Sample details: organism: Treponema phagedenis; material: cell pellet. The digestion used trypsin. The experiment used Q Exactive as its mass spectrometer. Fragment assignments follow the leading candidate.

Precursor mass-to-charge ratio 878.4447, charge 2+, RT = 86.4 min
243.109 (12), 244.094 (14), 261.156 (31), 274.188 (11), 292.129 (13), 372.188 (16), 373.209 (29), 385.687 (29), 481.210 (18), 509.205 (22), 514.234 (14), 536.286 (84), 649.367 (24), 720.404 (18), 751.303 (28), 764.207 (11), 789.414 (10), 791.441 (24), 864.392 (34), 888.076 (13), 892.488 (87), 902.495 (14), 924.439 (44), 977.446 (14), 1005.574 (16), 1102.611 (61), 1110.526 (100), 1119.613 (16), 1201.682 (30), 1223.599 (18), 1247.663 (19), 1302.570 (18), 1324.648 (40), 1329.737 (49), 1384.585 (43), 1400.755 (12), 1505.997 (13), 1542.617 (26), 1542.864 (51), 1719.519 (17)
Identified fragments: {"261.156": "y2 +NK", "536.286": "y4 +FQ", "649.367": "y5 +I", "720.404": "y6 +A", "791.441": "y7 +A", "892.488": "y8 +T", "1005.574": "y9 +I", "1119.613": "y10 +N", "1247.663": "y11 +Q", "509.205": "b4", "751.303": "b6 +QN", "864.392": "b7 +I", "372.188": "y3-NH3", "481.210": "a4", "243.109": "internal QN", "292.129": "internal YQ"}
First choice: (pyro)-QSFYQNITAAIFQNK (99%)
Share of listed intensity explained: 40% | Bonds covered: 9 of 14 | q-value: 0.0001 | From protein: Fibronectin type III domain protein (FUT82_06470, A0A0B7GVV6) | Protein positions: 166-180 | Neutral mass: 1754.875 Da | Residues whose order the peaks leave open: Q1-Y4, F12-Q13, N14-K15